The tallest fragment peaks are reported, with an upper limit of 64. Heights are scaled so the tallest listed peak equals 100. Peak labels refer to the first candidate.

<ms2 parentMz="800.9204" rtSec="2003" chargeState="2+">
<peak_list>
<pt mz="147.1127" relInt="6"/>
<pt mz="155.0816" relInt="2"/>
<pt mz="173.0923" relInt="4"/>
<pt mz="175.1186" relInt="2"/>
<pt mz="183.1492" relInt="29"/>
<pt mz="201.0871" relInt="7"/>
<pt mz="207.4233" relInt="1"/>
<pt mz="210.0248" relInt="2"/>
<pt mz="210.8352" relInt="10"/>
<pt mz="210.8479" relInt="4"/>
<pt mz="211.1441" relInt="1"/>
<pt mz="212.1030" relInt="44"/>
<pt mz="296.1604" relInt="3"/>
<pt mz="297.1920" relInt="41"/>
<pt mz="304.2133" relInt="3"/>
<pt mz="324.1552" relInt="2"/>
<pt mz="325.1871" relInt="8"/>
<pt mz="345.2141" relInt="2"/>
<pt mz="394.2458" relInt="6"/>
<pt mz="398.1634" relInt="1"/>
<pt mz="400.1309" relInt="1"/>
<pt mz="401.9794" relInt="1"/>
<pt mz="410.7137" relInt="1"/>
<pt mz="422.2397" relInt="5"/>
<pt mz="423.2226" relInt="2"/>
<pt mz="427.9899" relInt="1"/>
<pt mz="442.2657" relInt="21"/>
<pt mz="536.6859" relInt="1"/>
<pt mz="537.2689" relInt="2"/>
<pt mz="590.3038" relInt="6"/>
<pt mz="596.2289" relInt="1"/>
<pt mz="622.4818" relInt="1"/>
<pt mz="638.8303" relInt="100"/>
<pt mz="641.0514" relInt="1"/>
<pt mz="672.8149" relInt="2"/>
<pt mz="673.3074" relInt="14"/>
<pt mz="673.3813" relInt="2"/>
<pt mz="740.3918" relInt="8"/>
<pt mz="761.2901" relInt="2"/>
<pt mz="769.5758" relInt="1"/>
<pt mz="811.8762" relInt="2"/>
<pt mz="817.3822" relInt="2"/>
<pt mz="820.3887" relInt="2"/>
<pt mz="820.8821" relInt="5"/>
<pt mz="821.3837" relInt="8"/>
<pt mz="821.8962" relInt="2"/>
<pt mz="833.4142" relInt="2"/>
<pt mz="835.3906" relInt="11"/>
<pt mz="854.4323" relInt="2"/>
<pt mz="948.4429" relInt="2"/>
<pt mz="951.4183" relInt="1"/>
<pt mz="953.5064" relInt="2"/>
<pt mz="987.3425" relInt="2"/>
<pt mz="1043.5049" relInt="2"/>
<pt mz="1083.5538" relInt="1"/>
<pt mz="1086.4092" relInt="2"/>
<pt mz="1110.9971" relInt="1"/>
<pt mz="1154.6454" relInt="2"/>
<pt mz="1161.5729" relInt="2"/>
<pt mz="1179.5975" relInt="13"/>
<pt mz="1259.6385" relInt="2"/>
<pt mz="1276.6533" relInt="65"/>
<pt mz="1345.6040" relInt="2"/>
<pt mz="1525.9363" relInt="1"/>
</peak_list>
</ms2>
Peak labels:
y1 147.1127
y3 345.2141
y4 442.2657
y7 740.3918
y8 854.4323
y9 953.5064
y11 1179.5975
y11++ 590.3038
y12 1276.6533
y12++ 638.8303
b3 212.1030
b4 325.1871
b5 422.2397
a4 297.1920
a5 394.2458
internal GP 155.0816
internal PI-CO 183.1492
internal PI 211.1441
internal PPT 296.1604
internal PPE 324.1552
internal PPEV 423.2226
internal PPEVN 537.2689
Top hit: GGPIPPEVNPSNPPTK, 99%
Modified residues: none
Precursor mass error: +0.4 ppm
Explained intensity: 76%
Backbone bonds with an ion: 9 of 15
From protein: Sll0148 protein (sll0148, P74453)
Position in protein: 202-217
Order taken from the database: G1-P3, P6-E7, P10-N12, P14-T15

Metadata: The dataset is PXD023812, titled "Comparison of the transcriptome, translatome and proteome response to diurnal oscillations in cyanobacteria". Species sampled: Synechocystis sp. PCC 6803 substr. GT-I. Digestion enzyme: trypsin. The instrument was Q Exactive HF, and the fragmentation method was HCD.